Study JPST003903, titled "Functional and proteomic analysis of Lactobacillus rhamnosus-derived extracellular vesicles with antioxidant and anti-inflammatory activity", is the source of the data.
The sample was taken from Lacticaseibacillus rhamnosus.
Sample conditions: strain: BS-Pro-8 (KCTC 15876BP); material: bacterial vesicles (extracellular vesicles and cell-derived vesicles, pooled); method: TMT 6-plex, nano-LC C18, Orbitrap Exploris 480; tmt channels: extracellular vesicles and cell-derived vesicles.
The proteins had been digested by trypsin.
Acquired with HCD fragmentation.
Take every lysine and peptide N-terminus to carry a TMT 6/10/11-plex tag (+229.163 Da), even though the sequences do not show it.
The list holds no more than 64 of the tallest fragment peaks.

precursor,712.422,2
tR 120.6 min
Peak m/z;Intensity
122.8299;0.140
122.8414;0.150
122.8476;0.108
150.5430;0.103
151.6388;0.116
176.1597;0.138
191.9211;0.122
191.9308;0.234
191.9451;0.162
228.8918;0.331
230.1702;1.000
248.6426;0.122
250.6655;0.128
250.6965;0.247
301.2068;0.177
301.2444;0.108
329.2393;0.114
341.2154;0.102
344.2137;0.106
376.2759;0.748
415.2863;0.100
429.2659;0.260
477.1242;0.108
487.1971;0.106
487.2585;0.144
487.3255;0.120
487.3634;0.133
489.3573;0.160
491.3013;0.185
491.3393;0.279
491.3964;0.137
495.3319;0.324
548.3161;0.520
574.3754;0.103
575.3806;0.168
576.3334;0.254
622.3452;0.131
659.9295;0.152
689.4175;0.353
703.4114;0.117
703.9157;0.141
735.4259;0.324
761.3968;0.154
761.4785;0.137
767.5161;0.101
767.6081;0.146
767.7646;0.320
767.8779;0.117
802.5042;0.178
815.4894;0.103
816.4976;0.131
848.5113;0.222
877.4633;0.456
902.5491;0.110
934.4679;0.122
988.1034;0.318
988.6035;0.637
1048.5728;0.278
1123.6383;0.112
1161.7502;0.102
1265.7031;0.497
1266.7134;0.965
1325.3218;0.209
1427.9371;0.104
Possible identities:
* AQFILMDK (confidence 99%)
Modified residues: only the fixed ones
Elemental formula: C60[13C]8H112N12[15N]2O16S
Calculated mass: 1422.8311 Da
Intensity explained: 31%
Observed mass: 1422.829 Da
Stretches of unproven order: none
Fragment matches: 230.1702: tag ion, 376.2759: y(1), 689.4175: b(4), 735.4259: y(4), 1048.5728: b(7), 429.2659: b(2), 576.3334: b(3), 848.5113: y(5), 491.3013: y(2), 802.5042: b(5), 301.2068: b(1), 703.9157: parent-NH3++, 622.3452: y(3), 703.4114: parent-H2O++, 1123.6383: y(7)